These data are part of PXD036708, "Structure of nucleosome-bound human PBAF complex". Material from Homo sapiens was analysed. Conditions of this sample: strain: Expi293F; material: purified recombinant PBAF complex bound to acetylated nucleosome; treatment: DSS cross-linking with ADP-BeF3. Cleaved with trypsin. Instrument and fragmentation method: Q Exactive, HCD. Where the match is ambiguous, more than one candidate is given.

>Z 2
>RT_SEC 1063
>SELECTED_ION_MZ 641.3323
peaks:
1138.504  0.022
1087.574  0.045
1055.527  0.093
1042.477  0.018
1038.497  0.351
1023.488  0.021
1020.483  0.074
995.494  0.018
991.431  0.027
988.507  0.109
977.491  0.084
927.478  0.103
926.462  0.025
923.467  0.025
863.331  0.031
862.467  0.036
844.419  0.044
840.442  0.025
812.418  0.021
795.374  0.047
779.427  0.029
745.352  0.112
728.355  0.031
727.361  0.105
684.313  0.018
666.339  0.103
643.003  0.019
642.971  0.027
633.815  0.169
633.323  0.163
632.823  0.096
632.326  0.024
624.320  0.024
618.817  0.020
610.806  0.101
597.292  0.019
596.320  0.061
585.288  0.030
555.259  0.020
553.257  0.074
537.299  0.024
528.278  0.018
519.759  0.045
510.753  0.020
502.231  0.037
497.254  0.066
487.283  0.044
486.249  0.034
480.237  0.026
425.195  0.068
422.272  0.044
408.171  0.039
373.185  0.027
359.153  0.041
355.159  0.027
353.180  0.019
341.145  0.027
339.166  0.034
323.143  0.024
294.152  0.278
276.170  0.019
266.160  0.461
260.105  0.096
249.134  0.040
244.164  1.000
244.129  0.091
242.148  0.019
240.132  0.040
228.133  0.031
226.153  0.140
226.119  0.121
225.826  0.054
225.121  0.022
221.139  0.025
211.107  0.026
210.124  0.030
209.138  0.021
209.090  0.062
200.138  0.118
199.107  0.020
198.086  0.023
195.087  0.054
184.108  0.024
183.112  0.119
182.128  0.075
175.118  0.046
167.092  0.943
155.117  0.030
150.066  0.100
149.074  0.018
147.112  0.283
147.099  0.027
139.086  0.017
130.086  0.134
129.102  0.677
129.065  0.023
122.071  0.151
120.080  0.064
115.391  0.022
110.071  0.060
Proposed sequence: (+57.02)-HVMQLEKDPK [tentative] / H(+57.02)VMQLEKDPK [doubtful]
Neutral mass: 1280.650 Da
Fragment annotation (top candidate): 244.164 y(2), 167.092 a(1), 129.102 y(1)-H2O, 266.160 a(2), 1038.497 b(8), 147.112 y(1), 294.152 b(2), 226.153 y(2)-H2O, 130.086 y(1)-NH3, 988.507 y(8), 666.339 b(5), 632.823 parent-NH3 2+, 260.105 internal MQ, 244.129 internal KD, 1020.483 b(8)-H2O, 553.257 b(4), 425.195 b(3), 110.071 imm(H), 195.087 b(1), 795.374 b(6), 519.759 b(8) 2+, 1087.574 y(9), 487.283 y(4), 502.231 internal MQLE, 486.249 y(8)-NH3 2+, 373.185 internal MQL, 923.467 b(7), 840.442 y(7)-NH3, 632.326 parent-H2O 2+, 510.753 b(8)-H2O 2+, 242.148 internal QL